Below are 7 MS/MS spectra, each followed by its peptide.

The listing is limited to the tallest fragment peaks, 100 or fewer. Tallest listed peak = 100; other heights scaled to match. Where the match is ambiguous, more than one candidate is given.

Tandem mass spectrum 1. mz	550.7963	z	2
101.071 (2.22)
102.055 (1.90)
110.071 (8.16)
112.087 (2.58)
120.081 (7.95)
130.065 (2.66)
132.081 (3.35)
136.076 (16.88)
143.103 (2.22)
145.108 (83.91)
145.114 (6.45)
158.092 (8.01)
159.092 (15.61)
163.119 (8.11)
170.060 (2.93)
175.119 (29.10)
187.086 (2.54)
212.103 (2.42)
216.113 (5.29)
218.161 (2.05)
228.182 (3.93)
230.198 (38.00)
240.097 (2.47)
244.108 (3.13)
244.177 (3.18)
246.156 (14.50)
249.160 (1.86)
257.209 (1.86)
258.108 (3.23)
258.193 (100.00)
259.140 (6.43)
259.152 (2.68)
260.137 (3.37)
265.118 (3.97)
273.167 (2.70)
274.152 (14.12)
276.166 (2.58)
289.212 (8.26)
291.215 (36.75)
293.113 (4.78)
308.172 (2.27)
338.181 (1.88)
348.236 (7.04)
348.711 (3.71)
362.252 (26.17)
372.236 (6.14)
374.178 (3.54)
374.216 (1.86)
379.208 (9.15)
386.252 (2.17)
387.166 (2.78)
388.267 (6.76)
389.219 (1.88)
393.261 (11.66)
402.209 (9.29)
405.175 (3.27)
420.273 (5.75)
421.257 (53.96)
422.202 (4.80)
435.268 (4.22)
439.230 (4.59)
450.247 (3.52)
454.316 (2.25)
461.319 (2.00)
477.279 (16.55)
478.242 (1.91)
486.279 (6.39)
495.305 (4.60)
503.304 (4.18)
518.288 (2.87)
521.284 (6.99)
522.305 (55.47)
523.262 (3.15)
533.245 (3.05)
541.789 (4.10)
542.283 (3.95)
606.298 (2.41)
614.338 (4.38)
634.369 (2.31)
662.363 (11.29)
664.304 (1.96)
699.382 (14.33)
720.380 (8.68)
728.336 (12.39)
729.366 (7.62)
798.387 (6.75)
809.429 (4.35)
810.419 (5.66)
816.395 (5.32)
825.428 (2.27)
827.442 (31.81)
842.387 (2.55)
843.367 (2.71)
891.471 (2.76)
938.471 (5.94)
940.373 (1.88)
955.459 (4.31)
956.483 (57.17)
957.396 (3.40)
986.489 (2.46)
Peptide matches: {"(+144.10)-EQFLYTR": 0.85, "other": 0.15}
Modifications: an iTRAQ 4-plex tag on the N-terminus
Precursor error: -0.3 ppm
Fragment annotation: 101.071 imm Q; 102.055 imm E; 112.087 imm R-NH3; 120.081 imm F; 136.076 imm Y; 145.108 tag ion; 158.092 y1-NH3; 175.119 y1; 246.156 a1; 259.140 y2-NH3; 274.152 b1; 276.166 y2; 374.216 a2; 389.219 int QFL; 402.209 b2; 422.202 y3-NH3; 439.230 y3; 521.284 a3; 541.789 parent-H2O²⁺; 542.283 parent-NH3²⁺; 634.369 a4; 662.363 b4; 699.382 y5; 809.429 y6-H2O; 810.419 y6-NH3; 825.428 b5; 827.442 y6

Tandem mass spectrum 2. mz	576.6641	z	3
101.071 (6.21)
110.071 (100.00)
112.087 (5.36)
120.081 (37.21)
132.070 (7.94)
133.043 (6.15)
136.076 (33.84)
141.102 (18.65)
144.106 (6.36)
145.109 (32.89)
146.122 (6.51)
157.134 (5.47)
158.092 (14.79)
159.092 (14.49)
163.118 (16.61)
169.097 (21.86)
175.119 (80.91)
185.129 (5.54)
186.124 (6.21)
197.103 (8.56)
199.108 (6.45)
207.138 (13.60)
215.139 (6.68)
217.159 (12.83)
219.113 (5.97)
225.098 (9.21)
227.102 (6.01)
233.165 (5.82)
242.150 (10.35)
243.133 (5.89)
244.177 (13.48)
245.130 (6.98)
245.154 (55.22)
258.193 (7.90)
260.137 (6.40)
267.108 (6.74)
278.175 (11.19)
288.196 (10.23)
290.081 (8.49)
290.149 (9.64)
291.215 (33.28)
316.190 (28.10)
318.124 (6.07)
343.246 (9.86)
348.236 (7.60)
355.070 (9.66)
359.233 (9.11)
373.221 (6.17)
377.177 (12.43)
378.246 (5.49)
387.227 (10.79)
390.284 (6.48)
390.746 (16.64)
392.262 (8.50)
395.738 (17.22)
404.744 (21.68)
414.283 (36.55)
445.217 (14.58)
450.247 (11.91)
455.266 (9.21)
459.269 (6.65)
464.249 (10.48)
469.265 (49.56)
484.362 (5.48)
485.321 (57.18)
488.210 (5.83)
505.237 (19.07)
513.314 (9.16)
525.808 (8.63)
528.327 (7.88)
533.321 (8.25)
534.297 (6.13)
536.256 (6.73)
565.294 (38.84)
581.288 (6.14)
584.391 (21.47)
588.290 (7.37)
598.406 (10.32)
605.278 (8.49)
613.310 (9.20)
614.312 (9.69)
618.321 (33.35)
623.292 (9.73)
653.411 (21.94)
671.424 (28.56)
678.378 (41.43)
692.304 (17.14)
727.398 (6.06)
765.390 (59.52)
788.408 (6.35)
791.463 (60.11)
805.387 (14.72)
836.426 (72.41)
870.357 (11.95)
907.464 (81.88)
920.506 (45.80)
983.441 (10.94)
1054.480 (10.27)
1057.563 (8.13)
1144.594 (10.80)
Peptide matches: {"(+144.10)-VVAAVSHELITSTTR": 0.99}
Modifications: an iTRAQ 4-plex tag on the N-terminus
Precursor error: +0.3 ppm
Fragment annotation: 110.071 imm H; 112.087 imm R-NH3; 145.109 tag ion; 158.092 y1-NH3; 175.119 y1; 242.150 int VAA; 244.177 b1; 343.246 b2; 387.227 y7-H2O²⁺; 395.738 b7-H2O²⁺; 404.744 b7²⁺; 414.283 b3; 464.249 y4; 469.265 b8²⁺; 485.321 b4; 525.808 b9²⁺; 565.294 y5; 584.391 b5; 653.411 b6-H2O; 671.424 b6; 678.378 y6; 791.463 y7; 920.506 y8; 1057.563 y9; 1144.594 y10

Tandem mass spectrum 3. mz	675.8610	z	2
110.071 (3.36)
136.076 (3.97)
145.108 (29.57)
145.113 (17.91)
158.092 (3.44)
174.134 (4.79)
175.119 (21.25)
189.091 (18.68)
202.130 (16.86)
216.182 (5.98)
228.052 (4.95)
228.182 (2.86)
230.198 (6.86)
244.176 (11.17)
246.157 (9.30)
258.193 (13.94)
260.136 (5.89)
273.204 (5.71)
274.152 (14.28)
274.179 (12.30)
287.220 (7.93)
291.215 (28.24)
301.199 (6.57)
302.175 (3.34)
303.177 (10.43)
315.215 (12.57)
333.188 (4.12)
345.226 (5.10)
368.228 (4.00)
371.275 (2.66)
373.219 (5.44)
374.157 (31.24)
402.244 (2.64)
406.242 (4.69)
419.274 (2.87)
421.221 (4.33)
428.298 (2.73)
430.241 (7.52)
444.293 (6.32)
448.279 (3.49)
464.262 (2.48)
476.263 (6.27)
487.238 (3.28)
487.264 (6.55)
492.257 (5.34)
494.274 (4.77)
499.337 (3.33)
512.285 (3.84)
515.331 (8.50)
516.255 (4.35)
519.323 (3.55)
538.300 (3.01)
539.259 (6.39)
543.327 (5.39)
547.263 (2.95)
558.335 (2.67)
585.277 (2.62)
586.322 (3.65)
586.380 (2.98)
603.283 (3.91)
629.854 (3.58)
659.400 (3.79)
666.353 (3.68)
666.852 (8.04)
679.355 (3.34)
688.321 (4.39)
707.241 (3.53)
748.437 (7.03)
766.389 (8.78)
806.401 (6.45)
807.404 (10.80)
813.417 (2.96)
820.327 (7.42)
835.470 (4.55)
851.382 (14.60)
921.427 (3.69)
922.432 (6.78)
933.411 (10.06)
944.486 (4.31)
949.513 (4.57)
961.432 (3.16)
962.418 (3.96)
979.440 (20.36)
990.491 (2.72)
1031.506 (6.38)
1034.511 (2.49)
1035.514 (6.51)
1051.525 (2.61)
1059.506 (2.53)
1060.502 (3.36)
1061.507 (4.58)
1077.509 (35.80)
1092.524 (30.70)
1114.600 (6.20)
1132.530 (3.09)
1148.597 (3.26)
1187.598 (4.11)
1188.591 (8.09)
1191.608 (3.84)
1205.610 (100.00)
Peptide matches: {"(+144.10)-EQNSPIYISR": 0.90}
Modifications: an iTRAQ 4-plex tag on the N-terminus
Precursor error: +1.0 ppm
Fragment annotation: 136.076 imm Y; 145.108 tag ion; 158.092 y1-NH3; 175.119 y1; 246.157 a1; 274.152 b1; 516.255 b3; 538.300 y4; 585.277 b4-H2O; 603.283 b4; 666.852 parent-H2O²⁺; 748.437 y6; 813.417 b6; 835.470 y7; 949.513 y8

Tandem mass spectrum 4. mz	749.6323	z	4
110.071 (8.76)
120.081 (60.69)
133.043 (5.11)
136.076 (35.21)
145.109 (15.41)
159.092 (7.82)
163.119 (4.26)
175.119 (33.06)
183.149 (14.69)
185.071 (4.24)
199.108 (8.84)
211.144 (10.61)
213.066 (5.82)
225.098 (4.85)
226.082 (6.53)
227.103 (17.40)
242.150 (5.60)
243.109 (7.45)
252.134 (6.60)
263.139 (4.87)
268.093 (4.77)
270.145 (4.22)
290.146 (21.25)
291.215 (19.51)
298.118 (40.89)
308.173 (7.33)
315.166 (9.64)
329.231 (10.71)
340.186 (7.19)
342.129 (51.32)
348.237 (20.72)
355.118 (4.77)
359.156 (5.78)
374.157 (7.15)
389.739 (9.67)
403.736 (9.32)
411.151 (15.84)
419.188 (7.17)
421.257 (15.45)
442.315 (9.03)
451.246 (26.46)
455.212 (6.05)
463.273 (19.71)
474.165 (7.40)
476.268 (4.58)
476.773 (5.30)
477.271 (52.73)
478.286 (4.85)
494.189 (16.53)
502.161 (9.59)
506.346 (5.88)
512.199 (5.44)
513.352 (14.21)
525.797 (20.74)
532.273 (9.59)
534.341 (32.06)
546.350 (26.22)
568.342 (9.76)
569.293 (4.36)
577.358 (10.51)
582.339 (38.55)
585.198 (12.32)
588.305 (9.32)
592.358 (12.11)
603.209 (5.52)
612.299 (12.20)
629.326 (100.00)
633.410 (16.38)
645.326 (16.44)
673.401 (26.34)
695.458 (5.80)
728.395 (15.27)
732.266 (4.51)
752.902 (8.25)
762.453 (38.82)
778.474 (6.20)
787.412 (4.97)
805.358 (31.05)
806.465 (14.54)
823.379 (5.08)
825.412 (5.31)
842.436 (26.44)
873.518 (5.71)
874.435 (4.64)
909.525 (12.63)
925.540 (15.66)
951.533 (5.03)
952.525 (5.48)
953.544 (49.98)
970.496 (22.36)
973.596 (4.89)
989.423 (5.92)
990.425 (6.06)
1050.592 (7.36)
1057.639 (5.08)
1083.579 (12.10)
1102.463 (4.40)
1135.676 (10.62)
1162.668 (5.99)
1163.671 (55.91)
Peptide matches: {"(+144.10)-EK(+144.10)PYFPIPEDC(+57.02)TFIQNVPLEDR": 0.99}
Modifications: an iTRAQ 4-plex tag on the N-terminus, an iTRAQ 4-plex tag on K2 and carbamidomethylation on C11
Precursor error: -1.3 ppm
Fragment annotation: 120.081 imm F; 133.043 imm C(cam); 136.076 imm Y; 145.109 tag ion; 175.119 y1; 183.149 int PI-CO; 199.108 int PE-CO; 211.144 int PI; 227.103 int PE; 242.150 int IQ; 243.109 int QN; 290.146 y2; 315.166 y5²⁺; 340.186 int IPE; 342.129 int PED; 403.736 b4²⁺; 419.188 y3; 455.212 int IPED; 477.271 b5²⁺; 502.161 int PEDC(+57.02); 525.797 b6²⁺; 532.273 y4; 546.350 b2; 582.339 b7²⁺; 603.209 int PEDC(+57.02)T; 612.299 y5-NH3; 629.326 y5; 728.395 y6; 752.902 b10²⁺; 778.474 a4; 806.465 b4; 825.412 y7-NH3; 842.436 y7; 874.435 b12-H2O²⁺; 970.496 y8; 1050.592 b6; 1083.579 y9; 1135.676 a7; 1163.671 b7

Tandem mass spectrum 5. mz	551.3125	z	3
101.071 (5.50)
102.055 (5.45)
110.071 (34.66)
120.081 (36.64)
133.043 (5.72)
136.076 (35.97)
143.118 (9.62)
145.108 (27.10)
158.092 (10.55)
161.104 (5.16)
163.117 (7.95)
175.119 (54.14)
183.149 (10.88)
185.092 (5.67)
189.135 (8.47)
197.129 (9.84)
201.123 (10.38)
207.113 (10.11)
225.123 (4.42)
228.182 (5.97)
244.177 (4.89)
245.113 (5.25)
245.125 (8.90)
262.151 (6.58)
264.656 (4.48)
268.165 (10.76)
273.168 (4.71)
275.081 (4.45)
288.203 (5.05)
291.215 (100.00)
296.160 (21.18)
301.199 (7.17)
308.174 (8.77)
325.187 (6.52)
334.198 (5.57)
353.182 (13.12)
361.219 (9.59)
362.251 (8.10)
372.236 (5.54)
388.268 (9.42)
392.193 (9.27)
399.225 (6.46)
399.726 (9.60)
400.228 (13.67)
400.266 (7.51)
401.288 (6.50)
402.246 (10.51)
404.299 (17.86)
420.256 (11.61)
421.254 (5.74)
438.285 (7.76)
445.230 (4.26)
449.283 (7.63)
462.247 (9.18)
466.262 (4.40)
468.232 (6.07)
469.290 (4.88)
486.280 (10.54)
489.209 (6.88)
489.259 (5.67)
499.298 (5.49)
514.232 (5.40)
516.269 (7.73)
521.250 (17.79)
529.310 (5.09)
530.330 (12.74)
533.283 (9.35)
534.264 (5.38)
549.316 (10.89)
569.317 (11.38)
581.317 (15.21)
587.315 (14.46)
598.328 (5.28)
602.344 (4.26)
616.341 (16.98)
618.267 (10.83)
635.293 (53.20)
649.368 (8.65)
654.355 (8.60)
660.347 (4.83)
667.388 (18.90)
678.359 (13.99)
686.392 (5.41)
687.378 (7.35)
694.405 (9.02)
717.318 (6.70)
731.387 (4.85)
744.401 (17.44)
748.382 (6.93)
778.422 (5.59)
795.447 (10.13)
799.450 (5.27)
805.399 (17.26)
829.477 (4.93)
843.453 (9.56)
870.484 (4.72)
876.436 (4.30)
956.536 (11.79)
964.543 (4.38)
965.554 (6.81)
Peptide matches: {"(+144.10)-VGVSEAGLQHEILR": 0.99}
Modifications: an iTRAQ 4-plex tag on the N-terminus
Precursor error: -1.1 ppm
Fragment annotation: 101.071 imm Q; 102.055 imm E; 110.071 imm H; 145.108 tag ion; 158.092 y1-NH3; 175.119 y1; 244.177 b1; 288.203 y2; 301.199 b2; 334.198 y5²⁺; 400.266 b3; 401.288 y3; 469.290 b4-H2O; 530.330 y4; 598.328 b5-H2O; 616.341 b5; 667.388 y5; 687.378 b6; 744.401 b7; 778.422 y6-NH3; 795.447 y6; 965.554 y8

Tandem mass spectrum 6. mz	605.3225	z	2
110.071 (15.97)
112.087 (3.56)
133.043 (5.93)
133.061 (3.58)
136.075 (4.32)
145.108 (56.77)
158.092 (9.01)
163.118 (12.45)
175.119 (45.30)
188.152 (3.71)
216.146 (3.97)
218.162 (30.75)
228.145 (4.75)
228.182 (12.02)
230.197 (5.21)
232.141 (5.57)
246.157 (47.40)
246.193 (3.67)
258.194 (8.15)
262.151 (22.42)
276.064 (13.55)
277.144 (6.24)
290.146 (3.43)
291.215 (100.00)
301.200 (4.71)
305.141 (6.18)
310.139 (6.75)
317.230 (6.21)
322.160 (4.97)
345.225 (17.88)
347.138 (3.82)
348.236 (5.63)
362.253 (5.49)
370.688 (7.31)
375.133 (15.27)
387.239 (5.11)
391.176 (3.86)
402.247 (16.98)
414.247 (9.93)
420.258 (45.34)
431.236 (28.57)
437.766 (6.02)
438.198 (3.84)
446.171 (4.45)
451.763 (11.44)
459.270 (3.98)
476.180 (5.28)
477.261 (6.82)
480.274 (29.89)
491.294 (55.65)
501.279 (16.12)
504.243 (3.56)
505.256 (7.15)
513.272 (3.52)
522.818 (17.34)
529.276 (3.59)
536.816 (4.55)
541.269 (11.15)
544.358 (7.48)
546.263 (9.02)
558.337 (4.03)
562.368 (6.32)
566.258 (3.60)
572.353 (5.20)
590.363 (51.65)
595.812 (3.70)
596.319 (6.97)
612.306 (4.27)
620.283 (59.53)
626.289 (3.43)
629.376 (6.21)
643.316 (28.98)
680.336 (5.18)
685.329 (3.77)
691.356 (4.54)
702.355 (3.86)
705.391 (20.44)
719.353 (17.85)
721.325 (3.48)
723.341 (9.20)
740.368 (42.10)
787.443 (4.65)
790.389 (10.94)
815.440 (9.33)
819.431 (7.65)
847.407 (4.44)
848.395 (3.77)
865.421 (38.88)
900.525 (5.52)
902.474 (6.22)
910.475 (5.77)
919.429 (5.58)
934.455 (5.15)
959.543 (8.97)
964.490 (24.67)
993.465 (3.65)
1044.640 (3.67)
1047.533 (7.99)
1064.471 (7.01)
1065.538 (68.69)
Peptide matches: {"(+144.10)-TVC(+57.02)DVAEK(+144.10)": 0.99}
Modifications: an iTRAQ 4-plex tag on the N-terminus, carbamidomethylation on C3 and an iTRAQ 4-plex tag on K8
Precursor error: -0.8 ppm
Fragment annotation: 133.043 imm C(cam); 145.108 tag ion; 218.162 a1; 246.157 b1; 276.064 int C(+57.02)D; 291.215 y1; 317.230 a2; 345.225 b2; 375.133 int VC(+57.02)D; 402.247 y2-H2O; 420.258 y2; 446.171 int C(+57.02)DVA; 477.261 a3; 491.294 y3; 505.256 b3; 572.353 y4-H2O; 590.363 y4; 596.319 parent-H2O²⁺; 620.283 b4; 691.356 a5; 705.391 y5; 719.353 b5; 790.389 b6; 847.407 y6-H2O; 848.395 y6-NH3; 865.421 y6; 919.429 b7; 964.490 y7

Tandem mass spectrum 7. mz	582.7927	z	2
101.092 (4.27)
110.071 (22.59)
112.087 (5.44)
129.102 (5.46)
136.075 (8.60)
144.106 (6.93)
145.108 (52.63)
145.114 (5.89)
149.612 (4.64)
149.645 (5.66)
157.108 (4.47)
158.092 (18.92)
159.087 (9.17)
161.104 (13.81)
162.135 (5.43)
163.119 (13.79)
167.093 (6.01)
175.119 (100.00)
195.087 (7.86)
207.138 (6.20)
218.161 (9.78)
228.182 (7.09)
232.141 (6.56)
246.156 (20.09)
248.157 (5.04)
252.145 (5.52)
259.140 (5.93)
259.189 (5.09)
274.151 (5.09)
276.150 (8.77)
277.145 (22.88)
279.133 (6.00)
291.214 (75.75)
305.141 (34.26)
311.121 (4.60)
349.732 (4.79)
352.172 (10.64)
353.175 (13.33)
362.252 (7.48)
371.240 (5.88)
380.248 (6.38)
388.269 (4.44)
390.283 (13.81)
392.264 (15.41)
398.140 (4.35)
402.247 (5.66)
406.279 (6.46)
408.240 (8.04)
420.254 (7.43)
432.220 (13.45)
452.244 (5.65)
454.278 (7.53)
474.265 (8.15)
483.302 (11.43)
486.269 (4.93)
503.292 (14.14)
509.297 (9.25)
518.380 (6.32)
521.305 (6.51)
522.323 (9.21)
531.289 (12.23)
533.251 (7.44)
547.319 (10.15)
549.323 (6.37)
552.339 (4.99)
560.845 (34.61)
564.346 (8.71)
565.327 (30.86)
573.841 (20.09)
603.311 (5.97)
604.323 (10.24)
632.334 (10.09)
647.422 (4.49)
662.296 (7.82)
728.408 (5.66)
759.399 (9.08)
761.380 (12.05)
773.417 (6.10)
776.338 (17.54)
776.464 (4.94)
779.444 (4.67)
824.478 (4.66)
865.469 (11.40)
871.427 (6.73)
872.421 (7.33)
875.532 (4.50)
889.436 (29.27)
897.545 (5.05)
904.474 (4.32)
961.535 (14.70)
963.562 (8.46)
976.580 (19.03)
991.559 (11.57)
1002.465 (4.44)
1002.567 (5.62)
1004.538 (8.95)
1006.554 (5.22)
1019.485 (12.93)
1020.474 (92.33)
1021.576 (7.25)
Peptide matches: {"(+144.10)-MQEENITR": 0.99}
Modifications: an iTRAQ 4-plex tag on the N-terminus
Precursor error: -1.6 ppm
Fragment annotation: 112.087 imm R-NH3; 145.108 tag ion; 157.108 y1-H2O; 158.092 y1-NH3; 175.119 y1; 248.157 a1; 259.140 y2-NH3; 276.150 b1; 371.240 y3-H2O; 486.269 y4-NH3; 503.292 y4; 533.251 b3; 632.334 y5; 662.296 b4; 761.380 y6; 776.338 b5

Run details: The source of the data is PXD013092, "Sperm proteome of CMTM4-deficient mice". The sample under study is from Mus musculus. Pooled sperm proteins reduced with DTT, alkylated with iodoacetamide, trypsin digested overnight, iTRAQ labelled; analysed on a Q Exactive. Sample details: material: sperm; itraq mix: Cmtm4 knockout and wild type. The digesting enzyme was trypsin. Data were collected on Q Exactive.